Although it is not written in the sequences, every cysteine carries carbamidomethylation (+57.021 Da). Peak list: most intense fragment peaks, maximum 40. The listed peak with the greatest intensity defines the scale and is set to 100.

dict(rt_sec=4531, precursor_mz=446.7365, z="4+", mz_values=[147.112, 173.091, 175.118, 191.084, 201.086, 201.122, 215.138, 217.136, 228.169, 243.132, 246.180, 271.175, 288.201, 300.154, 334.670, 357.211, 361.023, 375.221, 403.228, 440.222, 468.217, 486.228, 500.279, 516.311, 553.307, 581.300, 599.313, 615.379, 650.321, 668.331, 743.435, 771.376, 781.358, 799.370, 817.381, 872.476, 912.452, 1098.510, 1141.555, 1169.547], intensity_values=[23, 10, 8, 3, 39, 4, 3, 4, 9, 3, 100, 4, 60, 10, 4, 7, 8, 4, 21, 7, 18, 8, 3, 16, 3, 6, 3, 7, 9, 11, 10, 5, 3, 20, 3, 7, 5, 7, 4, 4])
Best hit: no reliable match

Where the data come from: Sample: Mus musculus. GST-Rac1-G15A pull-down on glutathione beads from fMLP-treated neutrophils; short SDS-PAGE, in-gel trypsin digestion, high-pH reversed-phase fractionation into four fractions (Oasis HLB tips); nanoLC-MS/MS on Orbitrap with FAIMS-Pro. Sample details: material: neutrophils; treatment: fMLP; bait GST-Rac1-G15A; extract: GST-Rac1-G15A pull-down, high-pH reversed-phase fractions. Digestion of the proteins employed trypsin. Acquired on Orbitrap Fusion Lumos with HCD.